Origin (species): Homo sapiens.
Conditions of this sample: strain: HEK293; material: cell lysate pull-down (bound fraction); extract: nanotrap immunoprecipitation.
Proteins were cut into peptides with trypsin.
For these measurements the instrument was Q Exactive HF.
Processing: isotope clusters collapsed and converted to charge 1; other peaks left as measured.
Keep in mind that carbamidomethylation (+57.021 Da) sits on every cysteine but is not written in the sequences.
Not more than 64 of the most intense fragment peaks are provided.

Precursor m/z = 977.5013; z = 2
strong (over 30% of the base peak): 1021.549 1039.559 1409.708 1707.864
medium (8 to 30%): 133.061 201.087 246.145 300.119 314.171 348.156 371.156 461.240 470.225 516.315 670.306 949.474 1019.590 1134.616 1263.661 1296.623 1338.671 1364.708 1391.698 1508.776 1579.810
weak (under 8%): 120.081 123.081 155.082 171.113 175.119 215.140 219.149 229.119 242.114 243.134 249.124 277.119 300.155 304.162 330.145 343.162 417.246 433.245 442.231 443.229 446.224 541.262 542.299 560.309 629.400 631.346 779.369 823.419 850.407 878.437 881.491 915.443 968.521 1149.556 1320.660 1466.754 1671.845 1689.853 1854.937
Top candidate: VVFMVDLWHPNVAAAER
Reliability: more likely than not
Could also be: none close
Precursor neutral mass: 1952.988 Da
Explained peaks:
120.08 imm. F
175.12 y1+
304.16 y2+
878.44 y15++
1263.66 y11+
1320.66 b11-H2O+
1338.67 b11+
1508.78 b13+
1579.81 b14+
1854.94 y16+